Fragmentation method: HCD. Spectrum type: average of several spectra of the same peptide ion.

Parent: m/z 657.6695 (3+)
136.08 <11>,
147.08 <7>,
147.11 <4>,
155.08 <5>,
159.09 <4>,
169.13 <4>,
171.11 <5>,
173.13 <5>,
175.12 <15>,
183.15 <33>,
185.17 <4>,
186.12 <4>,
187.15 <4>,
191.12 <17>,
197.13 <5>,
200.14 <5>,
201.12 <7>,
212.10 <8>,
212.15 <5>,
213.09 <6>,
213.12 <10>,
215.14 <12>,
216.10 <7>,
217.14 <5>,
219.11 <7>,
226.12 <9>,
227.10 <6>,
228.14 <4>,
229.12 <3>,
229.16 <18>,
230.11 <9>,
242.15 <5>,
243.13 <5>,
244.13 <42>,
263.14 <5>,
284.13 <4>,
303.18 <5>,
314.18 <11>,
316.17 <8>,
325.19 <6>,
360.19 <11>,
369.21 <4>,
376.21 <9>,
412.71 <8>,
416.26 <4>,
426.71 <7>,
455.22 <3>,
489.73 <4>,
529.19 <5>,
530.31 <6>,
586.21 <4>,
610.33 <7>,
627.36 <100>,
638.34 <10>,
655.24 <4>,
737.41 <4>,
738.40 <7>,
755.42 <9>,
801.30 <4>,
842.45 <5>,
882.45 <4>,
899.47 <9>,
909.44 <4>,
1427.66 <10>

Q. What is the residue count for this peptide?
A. A total of 18 residues.

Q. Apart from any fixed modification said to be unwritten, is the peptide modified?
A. No, nothing to report.

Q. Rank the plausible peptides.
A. AFPIIPCNLCGSQPNLQR [confident]

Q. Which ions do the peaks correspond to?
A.
y1 175.12
a2 191.12
b2 219.11
y2 303.18
y5 2+ 314.18
b3 316.17
int. PNL 325.19
y3 416.26
y4 530.31
y5-NH3 610.33
y5 627.36
int. PIIPCN 638.34
y6-NH3 738.40
y6 755.42
y7 842.45
y8-NH3 882.45
y8 899.47